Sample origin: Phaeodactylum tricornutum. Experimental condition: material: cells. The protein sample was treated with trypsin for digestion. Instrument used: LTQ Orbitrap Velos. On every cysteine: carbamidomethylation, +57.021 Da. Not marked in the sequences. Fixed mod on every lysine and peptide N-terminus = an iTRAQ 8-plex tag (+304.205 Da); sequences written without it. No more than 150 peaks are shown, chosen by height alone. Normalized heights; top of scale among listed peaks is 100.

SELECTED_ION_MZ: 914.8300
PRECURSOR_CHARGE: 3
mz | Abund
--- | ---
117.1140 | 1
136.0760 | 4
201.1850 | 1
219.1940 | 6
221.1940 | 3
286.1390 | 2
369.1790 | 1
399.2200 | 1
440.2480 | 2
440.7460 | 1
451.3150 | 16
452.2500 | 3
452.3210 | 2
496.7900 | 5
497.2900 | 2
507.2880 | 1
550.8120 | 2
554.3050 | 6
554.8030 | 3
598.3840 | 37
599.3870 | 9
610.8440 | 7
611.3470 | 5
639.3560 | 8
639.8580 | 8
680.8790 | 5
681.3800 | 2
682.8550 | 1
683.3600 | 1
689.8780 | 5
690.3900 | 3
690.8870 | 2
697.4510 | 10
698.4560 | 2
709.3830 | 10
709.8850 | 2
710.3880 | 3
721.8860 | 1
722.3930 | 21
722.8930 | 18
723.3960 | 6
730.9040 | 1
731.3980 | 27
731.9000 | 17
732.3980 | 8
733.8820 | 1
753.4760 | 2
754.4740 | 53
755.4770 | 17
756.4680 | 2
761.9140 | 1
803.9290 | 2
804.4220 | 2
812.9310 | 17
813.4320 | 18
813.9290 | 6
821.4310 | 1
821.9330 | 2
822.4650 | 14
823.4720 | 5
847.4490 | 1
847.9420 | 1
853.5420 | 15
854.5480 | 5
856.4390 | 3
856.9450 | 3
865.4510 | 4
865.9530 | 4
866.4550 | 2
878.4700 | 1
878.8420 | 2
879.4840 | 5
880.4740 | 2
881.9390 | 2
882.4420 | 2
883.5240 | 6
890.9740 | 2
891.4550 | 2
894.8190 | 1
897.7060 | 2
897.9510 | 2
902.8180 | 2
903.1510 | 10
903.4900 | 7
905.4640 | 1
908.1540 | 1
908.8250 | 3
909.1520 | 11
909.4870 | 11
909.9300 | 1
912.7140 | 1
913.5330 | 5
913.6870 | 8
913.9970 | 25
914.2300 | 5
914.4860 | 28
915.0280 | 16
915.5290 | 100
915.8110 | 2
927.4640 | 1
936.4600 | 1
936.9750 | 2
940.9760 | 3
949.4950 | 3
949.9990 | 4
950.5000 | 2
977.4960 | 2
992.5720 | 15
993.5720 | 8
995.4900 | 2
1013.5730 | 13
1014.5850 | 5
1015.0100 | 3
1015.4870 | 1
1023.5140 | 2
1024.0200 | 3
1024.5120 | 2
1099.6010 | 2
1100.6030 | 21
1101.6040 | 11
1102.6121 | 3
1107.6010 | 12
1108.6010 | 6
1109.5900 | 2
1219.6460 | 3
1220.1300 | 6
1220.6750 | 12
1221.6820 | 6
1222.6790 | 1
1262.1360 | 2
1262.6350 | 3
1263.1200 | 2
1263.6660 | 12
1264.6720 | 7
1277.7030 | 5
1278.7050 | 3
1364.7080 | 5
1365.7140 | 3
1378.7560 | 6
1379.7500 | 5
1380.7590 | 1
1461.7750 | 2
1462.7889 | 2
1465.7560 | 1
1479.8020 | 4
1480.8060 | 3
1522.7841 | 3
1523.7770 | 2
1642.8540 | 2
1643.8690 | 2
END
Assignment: M(ox)GTVIGIDLGTTYSCVGVFK
Confidence: 0.99
Molecular formula: C108[13C]14H200N28[15N]2O36S2 | Calculated mass: 2741.4593 Da | Intensity explained: 44% | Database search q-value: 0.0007 | Protein's organism: Phaeodactylum tricornutum | Precursor neutral mass: 2741.468 Da | Order not shown by the fragments: G2-V4
Peak assignments:
reporter 117.1140
Imm-Y 136.0760
internal GID 286.1390
internal IGID 399.2200
y1 451.3150
b1 452.2500
y1+i 452.3210
y6²⁺ 507.2880
y7²⁺ 550.8120
y2 598.3840
y2+i 599.3870
y9²⁺ 682.8550
y9²⁺+i 683.3600
y3 697.4510
y3+i 698.4560
b4 709.3830
b4+i 710.3880
y4 754.4740
y4+i 755.4770
b5 822.4650
b5+i 823.4720
y5 853.5420
y5+i 854.5480
b6 879.4840
parent-H2O³⁺ 908.8250
parent-NH3³⁺ 909.1520
parent-NH3³⁺+i 909.4870
b7 992.5720
b7+i 993.5720
y6 1013.5730
y6+i 1014.5850
y7 1100.6030
y7+i 1101.6040
y7+2i 1102.6121
b8 1107.6010
b8+i 1108.6010
b9 1220.6750
b9+i 1221.6820
b9+2i 1222.6790
y8 1263.6660
y8+i 1264.6720
b10 1277.7030
b10+i 1278.7050
y9 1364.7080
y9+i 1365.7140
b11 1378.7560
b11+i 1379.7500
b11+2i 1380.7590
b12-H2O 1461.7750
b12-H2O+i 1462.7889
y10 1465.7560
b12 1479.8020
b12+i 1480.8060
y11 1522.7841
y11+i 1523.7770
b13 1642.8540
b13+i 1643.8690